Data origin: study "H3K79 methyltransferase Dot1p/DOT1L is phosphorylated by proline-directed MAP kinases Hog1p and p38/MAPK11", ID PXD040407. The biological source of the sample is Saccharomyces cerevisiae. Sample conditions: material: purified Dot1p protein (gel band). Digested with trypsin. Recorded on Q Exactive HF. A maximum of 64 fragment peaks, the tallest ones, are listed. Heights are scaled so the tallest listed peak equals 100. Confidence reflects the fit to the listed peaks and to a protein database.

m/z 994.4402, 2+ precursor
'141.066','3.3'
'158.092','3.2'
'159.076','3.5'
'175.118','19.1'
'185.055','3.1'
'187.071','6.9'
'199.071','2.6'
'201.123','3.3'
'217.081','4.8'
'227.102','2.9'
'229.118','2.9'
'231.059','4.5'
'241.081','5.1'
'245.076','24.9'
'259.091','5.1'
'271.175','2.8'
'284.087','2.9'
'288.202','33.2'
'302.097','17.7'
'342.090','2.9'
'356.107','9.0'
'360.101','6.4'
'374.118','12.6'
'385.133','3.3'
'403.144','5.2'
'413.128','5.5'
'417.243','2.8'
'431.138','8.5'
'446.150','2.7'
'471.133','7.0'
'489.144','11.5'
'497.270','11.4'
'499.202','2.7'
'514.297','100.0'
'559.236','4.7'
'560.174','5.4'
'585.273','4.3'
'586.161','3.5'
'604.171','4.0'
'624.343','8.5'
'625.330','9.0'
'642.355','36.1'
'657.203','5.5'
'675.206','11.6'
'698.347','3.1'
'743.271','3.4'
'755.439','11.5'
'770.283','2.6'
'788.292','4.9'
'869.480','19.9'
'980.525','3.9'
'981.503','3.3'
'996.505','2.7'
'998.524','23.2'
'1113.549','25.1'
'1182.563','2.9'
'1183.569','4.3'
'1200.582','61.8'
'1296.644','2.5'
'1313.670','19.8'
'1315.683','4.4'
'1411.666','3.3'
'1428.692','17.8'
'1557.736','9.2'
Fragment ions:
175.12 y1
288.20 y2
417.24 y3
514.30 y4
642.36 y5
755.44 y6
869.48 y7
998.52 y8
1113.55 y9
1200.58 y10
1313.67 y11
1428.69 y12
1557.74 y13
187.07 b2
302.10 b3
431.14 b4
675.21 b6
788.29 b7
158.09 y1-NH3
271.18 y2-NH3
497.27 y4-NH3
624.34 y5-H2O
625.33 y5-NH3
981.50 y8-NH3
1182.56 y10-H2O
1296.64 y11-NH3
1411.67 y12-NH3
284.09 b3-H2O
413.13 b4-H2O
657.20 b6-H2O
770.28 b7-H2O
159.08 a2
403.14 a4
201.12 LS internal
217.08 DE-CO internal
227.10 PE internal
229.12 DL internal
231.06 DD internal
241.08 EE-H2O internal
245.08 DE internal
259.09 EE internal
342.09 DDE-H2O internal
356.11 DEE-H2O internal
360.10 DDE internal
374.12 DEE internal
446.15 SDEN internal
489.14 DDEE internal
Peptide: ADDEEDLSDENIQPELR
Confidence: firm
Could also be: n/a
Modifications: none | Molecular formula: C80H126N22O37 | Theoretical neutral mass: 1986.8654 Da | Precursor mass error: +0.2 ppm | Bonds covered: 15 of 16 | Protein: ARS-binding factor 1 (ABF1, P14164) | Taxon: Saccharomyces cerevisiae | Observed mass: 1986.866 Da